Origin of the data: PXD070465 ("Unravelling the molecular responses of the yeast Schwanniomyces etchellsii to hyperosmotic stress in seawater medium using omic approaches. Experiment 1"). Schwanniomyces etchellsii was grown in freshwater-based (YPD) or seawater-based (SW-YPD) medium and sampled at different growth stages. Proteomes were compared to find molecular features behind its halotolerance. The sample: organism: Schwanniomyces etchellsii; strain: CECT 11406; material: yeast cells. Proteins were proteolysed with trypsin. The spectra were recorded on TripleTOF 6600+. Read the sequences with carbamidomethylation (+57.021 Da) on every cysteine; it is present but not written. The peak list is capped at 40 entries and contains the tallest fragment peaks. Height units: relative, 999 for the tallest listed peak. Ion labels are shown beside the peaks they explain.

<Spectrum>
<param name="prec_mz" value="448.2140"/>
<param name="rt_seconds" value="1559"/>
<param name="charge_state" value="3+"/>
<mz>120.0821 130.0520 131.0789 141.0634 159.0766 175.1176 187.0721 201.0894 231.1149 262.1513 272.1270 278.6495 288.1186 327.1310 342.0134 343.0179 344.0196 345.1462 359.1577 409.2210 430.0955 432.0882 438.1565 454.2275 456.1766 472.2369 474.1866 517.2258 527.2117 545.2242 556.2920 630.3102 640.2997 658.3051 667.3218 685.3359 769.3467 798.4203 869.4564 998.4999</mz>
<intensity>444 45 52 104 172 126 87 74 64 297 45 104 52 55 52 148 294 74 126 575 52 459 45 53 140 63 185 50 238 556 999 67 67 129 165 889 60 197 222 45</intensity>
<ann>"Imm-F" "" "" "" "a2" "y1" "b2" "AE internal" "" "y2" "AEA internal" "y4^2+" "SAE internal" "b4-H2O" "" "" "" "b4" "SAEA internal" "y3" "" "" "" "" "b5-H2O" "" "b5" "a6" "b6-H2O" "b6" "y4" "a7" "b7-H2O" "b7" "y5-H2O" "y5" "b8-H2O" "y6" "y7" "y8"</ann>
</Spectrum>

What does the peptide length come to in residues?
12 residues.

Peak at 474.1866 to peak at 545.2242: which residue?
Measured gap 71.0376 versus residue mass 71.0371: a match to alanine (A).

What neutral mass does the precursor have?
Evaluating 3 × (m/z − 1.00728) gives 1341.620 Da.

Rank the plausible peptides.
ADSAEAIEFFSR
Posterior probability: 99%

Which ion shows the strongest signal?
You are looking at y4 at m/z 556.2920, which corresponds to the last 4 residues (FFSR), charge 1+.

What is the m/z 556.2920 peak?
At m/z 556.2920 the ion is y4, which denotes the last 4 residues (FFSR), charge 1+.

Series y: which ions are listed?
y1, y2, y3, y4, y5, y6, y7 and y8.

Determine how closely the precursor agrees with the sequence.
Error in ppm: +0.1 (calculated m/z 448.2140).